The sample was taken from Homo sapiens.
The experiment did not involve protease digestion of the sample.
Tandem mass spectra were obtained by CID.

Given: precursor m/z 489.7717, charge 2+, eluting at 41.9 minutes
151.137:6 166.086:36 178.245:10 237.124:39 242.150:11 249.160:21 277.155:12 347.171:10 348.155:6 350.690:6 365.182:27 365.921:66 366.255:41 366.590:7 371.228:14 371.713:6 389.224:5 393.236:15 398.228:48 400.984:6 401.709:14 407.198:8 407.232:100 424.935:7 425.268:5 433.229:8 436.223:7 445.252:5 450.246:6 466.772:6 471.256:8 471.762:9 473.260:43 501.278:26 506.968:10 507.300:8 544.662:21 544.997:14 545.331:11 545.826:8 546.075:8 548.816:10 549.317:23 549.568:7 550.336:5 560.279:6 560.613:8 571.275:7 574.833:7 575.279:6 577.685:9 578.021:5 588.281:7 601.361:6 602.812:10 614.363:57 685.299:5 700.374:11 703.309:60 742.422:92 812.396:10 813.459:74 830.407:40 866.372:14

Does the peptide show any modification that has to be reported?
No modification to report.

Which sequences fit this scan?
SRASVIQAF
Reliability: 0.99

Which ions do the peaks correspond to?
y1+ 166.086; y2+ 237.124; internal IQ 242.150; y3-H2O+ 347.171; y3-NH3+ 348.155; y3+ 365.182; internal ASVI 371.228; b7++ 371.713; b8-H2O++ 398.228; b8++ 407.232; b5+ 501.278; b6+ 614.363; b7+ 742.422; b8+ 813.459
Apparently also in the isolation window: IYDTHSLM [z=2] - b2+ 277.155; y5+ 588.281; y6+ 703.309; b7+ 830.407; y7+ 866.372